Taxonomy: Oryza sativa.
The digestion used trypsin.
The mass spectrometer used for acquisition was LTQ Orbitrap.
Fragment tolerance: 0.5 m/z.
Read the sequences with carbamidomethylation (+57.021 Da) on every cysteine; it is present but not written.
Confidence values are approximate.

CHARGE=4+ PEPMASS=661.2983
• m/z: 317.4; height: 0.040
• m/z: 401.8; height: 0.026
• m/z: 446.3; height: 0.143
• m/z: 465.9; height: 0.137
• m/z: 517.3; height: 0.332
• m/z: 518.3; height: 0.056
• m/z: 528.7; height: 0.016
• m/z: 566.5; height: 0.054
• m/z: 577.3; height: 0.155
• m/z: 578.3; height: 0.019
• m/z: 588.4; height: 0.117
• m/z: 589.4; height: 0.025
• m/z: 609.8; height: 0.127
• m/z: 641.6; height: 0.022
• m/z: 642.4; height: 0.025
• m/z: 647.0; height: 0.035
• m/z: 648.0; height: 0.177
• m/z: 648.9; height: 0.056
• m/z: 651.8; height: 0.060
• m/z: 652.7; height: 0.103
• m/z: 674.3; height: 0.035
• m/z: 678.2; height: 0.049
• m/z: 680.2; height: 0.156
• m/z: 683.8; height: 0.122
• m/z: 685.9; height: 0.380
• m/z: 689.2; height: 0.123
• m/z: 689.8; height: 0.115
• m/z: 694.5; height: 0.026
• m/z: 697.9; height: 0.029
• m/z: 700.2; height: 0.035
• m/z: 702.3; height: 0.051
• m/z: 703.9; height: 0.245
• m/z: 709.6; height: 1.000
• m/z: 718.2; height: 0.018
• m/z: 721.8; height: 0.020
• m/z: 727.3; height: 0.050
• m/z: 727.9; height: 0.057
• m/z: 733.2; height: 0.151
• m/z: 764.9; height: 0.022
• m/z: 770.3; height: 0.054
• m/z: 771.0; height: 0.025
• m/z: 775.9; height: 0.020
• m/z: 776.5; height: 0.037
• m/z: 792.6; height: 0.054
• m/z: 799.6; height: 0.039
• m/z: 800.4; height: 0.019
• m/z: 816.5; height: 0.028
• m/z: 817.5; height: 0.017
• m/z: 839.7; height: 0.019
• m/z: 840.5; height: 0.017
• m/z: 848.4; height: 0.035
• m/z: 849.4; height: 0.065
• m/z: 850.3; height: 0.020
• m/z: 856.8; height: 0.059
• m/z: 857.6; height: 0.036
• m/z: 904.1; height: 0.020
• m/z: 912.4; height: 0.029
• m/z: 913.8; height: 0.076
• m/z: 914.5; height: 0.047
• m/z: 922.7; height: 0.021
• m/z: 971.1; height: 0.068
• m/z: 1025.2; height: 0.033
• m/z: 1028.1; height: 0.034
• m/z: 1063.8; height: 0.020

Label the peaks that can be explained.
446.3: y4, 517.3: y5 +A, 588.4: y6 +A, 816.5: y8 +NN, 577.3: b5, 674.3: b6 +P, 465.9: b8^2 +QQ, 647.0: b11^2 +PQH, 792.6: b13^2 +QY, 849.4: b14^2 +N, 609.8: b15^3 +E, 971.1: b16^2 +N, 648.0: b16^3, 1028.1: b17^2 +N, 685.9: b17^3, 709.6: b18^3 +A, 733.2: b19^3 +A, 518.3: y5 M+1, 578.3: b5 M+1, 589.4: y6 M+1, 817.5: y8 M+1

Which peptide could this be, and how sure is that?
HCHAAPQQPQHQYNENNAAEAAR [almost certain, 99%]

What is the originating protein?
6b-interacting protein 1 (Os02g0565000, A3A841), residues 372 to 394.

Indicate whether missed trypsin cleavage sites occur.
There are none.